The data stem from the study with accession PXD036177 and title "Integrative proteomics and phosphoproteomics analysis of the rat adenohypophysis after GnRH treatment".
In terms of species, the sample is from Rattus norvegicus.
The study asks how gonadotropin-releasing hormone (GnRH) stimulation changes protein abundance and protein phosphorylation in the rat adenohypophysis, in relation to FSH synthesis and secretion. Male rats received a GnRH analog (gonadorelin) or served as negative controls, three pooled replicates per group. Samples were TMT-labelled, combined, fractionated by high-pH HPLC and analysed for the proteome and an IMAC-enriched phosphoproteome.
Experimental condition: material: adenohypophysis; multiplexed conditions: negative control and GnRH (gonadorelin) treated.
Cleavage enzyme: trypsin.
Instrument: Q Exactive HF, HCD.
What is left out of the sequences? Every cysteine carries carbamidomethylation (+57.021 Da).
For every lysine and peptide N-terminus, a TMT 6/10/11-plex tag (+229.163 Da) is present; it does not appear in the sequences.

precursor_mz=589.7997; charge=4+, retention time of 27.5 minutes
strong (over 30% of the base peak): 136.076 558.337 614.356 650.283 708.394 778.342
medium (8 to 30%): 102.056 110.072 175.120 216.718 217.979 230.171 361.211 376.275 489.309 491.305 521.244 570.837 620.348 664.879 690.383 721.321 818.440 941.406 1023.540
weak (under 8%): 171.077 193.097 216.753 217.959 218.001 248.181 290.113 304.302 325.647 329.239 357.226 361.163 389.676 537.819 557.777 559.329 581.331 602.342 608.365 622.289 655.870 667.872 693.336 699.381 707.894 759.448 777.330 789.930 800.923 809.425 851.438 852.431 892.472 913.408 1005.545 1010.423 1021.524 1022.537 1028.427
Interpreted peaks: 376.275 is y1 +K, 491.305 is y2 +D, 620.348 is y3 +E, 489.309 is y4²⁺ +K, 570.837 is y5²⁺ +Y, 614.356 is y6²⁺ +S, 664.879 is y7²⁺ +T, 708.394 is y8²⁺ +S, 789.930 is y9²⁺ +Y, 818.440 is y10²⁺ +G, 361.211 is b1 +M, 521.244 is b2 +C, 650.283 is b3 +E, 721.321 is b4 +A, 778.342 is b5 +G, 941.406 is b6 +Y, 1028.427 is b7 +S, 602.342 is y3-H2O, 655.870 is y7-H2O²⁺, 699.381 is y8-H2O²⁺, 809.425 is y10-H2O²⁺, 1010.423 is b7-H2O, 622.289 is a3, 913.408 is a6, 608.365 is internal-SYK, 102.056 is imm(E), 136.076 is imm(Y), 230.171 is tag ion
Candidate peptides:
- MCEAGYSTSYKEDK - firm
Modified residues: only the fixed ones
Calculated monoisotopic mass: 2355.1695 Da
Error: +0.1 ppm
Matched intensity: 66%
Cleavages seen: 13 of 13
From protein: Cathepsin B (Ctsb, P00787)
Measured neutral mass: 2355.170 Da
Order taken from the database: none